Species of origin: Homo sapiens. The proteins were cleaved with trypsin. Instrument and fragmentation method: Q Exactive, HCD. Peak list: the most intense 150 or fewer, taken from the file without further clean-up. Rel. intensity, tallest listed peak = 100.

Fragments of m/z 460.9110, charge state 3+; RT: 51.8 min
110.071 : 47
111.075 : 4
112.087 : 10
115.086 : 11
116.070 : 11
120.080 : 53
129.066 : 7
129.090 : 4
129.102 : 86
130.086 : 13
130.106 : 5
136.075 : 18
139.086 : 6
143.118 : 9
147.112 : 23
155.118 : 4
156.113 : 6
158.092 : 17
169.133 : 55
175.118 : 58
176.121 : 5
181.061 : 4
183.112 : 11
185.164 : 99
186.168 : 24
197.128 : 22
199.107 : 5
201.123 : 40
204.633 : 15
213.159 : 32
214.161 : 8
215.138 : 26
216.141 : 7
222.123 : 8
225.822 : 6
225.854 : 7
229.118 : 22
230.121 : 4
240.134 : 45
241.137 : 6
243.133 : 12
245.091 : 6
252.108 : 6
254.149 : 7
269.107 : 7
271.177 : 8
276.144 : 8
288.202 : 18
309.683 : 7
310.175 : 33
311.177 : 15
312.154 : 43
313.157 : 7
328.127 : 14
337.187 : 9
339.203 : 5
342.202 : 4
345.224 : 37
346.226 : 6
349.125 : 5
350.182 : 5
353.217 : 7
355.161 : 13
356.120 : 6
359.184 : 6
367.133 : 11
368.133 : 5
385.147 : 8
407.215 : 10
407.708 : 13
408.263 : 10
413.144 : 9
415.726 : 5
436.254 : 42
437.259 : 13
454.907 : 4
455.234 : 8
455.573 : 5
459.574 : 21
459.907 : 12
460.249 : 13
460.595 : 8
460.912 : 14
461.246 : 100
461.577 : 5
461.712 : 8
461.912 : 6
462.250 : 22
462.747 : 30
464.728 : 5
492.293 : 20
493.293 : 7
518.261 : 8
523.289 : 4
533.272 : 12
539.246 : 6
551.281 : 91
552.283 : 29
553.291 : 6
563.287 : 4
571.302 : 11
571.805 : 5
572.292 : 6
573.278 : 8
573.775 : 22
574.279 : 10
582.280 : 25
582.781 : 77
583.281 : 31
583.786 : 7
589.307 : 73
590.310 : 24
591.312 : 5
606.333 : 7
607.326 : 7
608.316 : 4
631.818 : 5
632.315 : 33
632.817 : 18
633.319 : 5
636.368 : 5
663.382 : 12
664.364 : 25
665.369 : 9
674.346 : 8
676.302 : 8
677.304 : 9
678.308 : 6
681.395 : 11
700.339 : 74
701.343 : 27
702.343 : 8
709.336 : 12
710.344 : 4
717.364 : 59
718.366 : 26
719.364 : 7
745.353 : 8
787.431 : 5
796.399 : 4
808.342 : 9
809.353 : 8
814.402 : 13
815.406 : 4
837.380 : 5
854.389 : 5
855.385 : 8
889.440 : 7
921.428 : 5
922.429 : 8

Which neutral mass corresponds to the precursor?
First m/z − 1.00728, then × 3: 1379.711 Da.

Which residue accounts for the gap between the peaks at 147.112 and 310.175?
The residue matching the gap of 163.063 is tyrosine (Y), residue mass 163.063.

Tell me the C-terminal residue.
K, lysine.

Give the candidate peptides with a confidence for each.
QIIHNE[Dehydrated]EKPYK
Estimated confidence: strong

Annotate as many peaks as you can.
129.10 (y1-H2O) | 700.34 (b6-NH3) | 589.31 (b5-NH3) | 717.36 (b6) | 110.07 (imm(H)) | 310.18 (y2) | 701.34 (b6-NH3 13C) | 718.37 (b6 13C) | 664.36 (y5) | 590.31 (b5-NH3 13C) | 147.11 (y1) | 492.29 (b4) | 136.08 (imm(Y)) | 311.18 (y2 13C) | 460.91 (parent+++) | 130.09 (y1-NH3) | 665.37 (y5 13C) | 702.34 (b6-NH3 13C2) | 455.23 (parent-NH3+++) | 518.26 (int. EKPY) | 606.33 (b5) | 889.44 (y7) | 719.36 (b6 13C2) | 493.29 (b4 13C) | 359.18 (b6++) | 591.31 (b5-NH3 13C2) | 350.18 (b6-H2O++) | 130.11 (y1-H2O 13C) | 454.91 (parent-H2O+++) | 111.08 (imm(H) 13C)

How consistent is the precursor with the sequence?
Theory gives m/z 460.9139; the error is then -6.2 ppm.

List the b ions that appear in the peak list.
b4, b5 and b6.

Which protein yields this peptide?
Zinc finger protein 267 (ZNF267, Q14586), residues 313 to 323.